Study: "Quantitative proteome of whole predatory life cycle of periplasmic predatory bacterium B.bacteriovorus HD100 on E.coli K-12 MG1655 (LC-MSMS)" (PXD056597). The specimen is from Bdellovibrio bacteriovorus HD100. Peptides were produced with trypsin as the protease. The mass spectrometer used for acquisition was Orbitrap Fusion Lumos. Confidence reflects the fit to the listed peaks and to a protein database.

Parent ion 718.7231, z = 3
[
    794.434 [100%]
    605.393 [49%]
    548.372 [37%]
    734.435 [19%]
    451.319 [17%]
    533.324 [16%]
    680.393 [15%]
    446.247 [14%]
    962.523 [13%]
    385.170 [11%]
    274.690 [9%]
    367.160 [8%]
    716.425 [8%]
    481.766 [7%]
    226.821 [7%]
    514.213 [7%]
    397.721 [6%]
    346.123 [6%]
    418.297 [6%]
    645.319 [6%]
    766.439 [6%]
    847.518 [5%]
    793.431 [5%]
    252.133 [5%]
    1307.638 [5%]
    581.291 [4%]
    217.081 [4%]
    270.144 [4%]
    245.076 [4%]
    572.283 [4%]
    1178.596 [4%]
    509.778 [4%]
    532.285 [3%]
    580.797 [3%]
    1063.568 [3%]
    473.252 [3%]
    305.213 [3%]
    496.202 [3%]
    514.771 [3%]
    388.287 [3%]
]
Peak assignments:
217.081,TD internal
245.076,DE internal
252.133,PAT-18 internal
270.144,PAT internal
274.690,y2^2
305.213,tag ion
346.123,TDE internal
385.170,PATD internal
418.297,b1
451.319,y1
514.213,PATDE internal
533.324,b2
548.372,y2
605.393,y3
680.393,b3
716.425,y4-18
734.435,y4
766.439,a4
794.434,b4
847.518,y5
962.523,b6
1063.568,b7
1178.596,b8
1307.638,b9
Possible sequences:
- (tmtpro)-LDFNPATDELEGPK(tmtpro) | almost certain, 99%
Modifications: a TMTpro tag on the N-terminus and a TMTpro tag on K14
Chemical formula: C84[13C]14H154N18[15N]4O31
Mass error: -1.2 ppm
Cleavages seen: 12 of 13
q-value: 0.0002
Neutral mass: 2153.147 Da
Order taken from the database: P5-A6